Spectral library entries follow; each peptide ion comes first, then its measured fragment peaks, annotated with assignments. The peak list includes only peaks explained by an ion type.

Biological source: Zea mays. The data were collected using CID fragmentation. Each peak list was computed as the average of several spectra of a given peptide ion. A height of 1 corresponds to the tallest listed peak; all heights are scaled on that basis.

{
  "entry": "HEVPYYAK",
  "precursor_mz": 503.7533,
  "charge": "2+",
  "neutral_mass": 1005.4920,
  "Mz": [626.284, 366.170, 641.319, 348.160, 267.104, 740.385, 789.345, 598.289, 381.206, 424.179, 869.427, 761.347, 495.216, 463.223, 239.109, 261.118, 544.267, 218.146, 860.381, 233.123, 523.247, 249.093, 360.185, 851.414, 832.386, 338.176, 608.272, 489.225, 771.333],
  "abundance": [1.000, 0.792, 0.762, 0.503, 0.426, 0.382, 0.310, 0.307, 0.286, 0.272, 0.258, 0.233, 0.192, 0.180, 0.151, 0.149, 0.126, 0.119, 0.105, 0.096, 0.085, 0.084, 0.064, 0.063, 0.052, 0.046, 0.042, 0.035, 0.033],
  "ion": ["b5", "b3", "y5", "b3-H2O", "b2", "y6", "b6", "a5", "y3", "internal-PYY", "y7", "a6", "internal-PYYA", "b4", "a2", "internal-PY", "y4", "y2", "b7", "internal-PY-CO", "internal-VPYY", "b2-H2O", "internal-VPY", "y7-H2O", "a7", "a3", "b5-H2O", "internal-EVPY", "b6-H2O"]
}
How sure: confident

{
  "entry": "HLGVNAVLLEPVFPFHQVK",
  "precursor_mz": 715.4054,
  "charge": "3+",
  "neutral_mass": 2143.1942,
  "Mz": [804.463, 691.378, 755.408, 1098.596, 592.311, 1046.587, 902.476, 917.547, 549.801, 776.469, 521.274, 214.115, 511.290, 1227.631, 451.743, 459.273, 1001.549, 402.734, 1209.625, 1242.700],
  "abundance": [1.000, 0.945, 0.855, 0.665, 0.593, 0.466, 0.363, 0.331, 0.328, 0.241, 0.221, 0.179, 0.171, 0.134, 0.121, 0.114, 0.100, 0.099, 0.089, 0.060],
  "ion": ["b8", "b7", "y6", "y9", "b6", "b10", "y7", "b9", "y9(2+)", "a8", "b5", "internal-VN", "y4", "y10", "y7(2+)", "b9(2+)", "y8", "b8(2+)", "y10-H2O", "b12"]
}
How sure: confident

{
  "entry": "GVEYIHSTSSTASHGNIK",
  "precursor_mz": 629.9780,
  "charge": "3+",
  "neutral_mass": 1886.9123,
  "Mz": [663.815, 866.406, 655.339, 720.352, 801.878, 814.861, 414.210, 577.938, 857.399, 726.376, 572.763, 568.316, 624.299, 827.431, 449.196, 431.258, 1189.560, 1102.531, 914.452, 654.814, 363.692, 1001.483, 286.135, 562.269, 869.396, 729.314, 671.330, 887.414, 699.333, 870.410, 637.334],
  "abundance": [1.000, 0.801, 0.526, 0.523, 0.431, 0.323, 0.323, 0.303, 0.301, 0.261, 0.256, 0.256, 0.249, 0.247, 0.238, 0.234, 0.218, 0.193, 0.183, 0.182, 0.175, 0.165, 0.157, 0.147, 0.145, 0.144, 0.140, 0.120, 0.092, 0.091, 0.087],
  "ion": ["y13(2+)", "y16(2+)", "y6", "y14(2+)", "y15(2+)", "b16(2+)", "y8(2+)", "y16(3+)", "y16-H2O(2+)", "y7", "b11-H2O(2+)", "y5", "precursor-NH3(3+)", "y8", "b4", "y4", "y12", "y11", "y9", "y13-H2O(2+)", "y7(2+)", "y10", "b3", "b5", "b8-H2O", "b14(2+)", "a6", "b8", "b6", "b8-H2O M+1", "y6-H2O"]
}
How sure: confident

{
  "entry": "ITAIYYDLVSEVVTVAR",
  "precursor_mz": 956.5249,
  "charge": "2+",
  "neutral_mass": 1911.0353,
  "Mz": [860.471, 959.538, 562.315, 1187.650, 399.252, 840.401, 371.258, 773.440, 644.400, 286.170, 545.333, 1072.621, 268.161, 446.265, 725.377, 953.487, 449.231, 1350.708, 534.321, 1052.552, 1513.773, 345.221, 544.301, 925.487, 1139.583],
  "abundance": [1.000, 0.536, 0.386, 0.362, 0.334, 0.321, 0.281, 0.244, 0.241, 0.227, 0.226, 0.225, 0.218, 0.216, 0.192, 0.189, 0.184, 0.184, 0.161, 0.156, 0.127, 0.093, 0.086, 0.072, 0.059],
  "ion": ["y8", "y9", "b5", "y11", "b4", "b7", "a4", "y7", "y6", "b3", "y5", "y10", "b3-H2O", "y4", "b6", "b8", "internal-TAIY", "y12", "a5", "b9", "y13", "y3", "b5-H2O", "a8", "b10"]
}
How sure: confident

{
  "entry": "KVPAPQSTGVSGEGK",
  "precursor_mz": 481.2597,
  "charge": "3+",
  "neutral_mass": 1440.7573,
  "Mz": [633.310, 821.383, 477.222, 734.359, 478.219, 396.253, 621.362, 368.256, 493.304, 690.387, 313.143, 866.456, 390.192, 932.415, 708.390, 691.370, 514.746, 523.749],
  "abundance": [1.000, 0.840, 0.626, 0.609, 0.389, 0.354, 0.246, 0.238, 0.207, 0.199, 0.196, 0.167, 0.161, 0.145, 0.141, 0.136, 0.134, 0.127],
  "ion": ["y7", "y9", "y5", "y8", "y5 M+1", "b4", "b6", "a4", "b5", "b7-H2O", "internal-PQS", "b9", "y4", "y10-NH3", "b7", "b7-NH3", "y11-H2O(2+)", "y11(2+)"]
}
How sure: confident

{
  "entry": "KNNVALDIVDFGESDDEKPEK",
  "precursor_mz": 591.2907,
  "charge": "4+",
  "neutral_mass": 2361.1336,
  "Mz": [755.395, 868.483, 567.241, 698.286, 860.391, 527.282, 421.163, 747.817, 843.341, 689.289, 947.426, 748.330, 373.211, 1133.500, 456.249, 630.330],
  "abundance": [1.000, 0.538, 0.535, 0.467, 0.348, 0.273, 0.265, 0.218, 0.200, 0.179, 0.178, 0.175, 0.163, 0.143, 0.139, 0.136],
  "ion": ["b7", "b8", "y10(2+)", "y12(2+)", "y7", "b5", "internal-FGES", "y13(2+)", "y7-NH3", "y12-H2O(2+)", "y8", "y13(2+) M+1", "y3", "y10", "b4", "y5"]
}
How sure: confident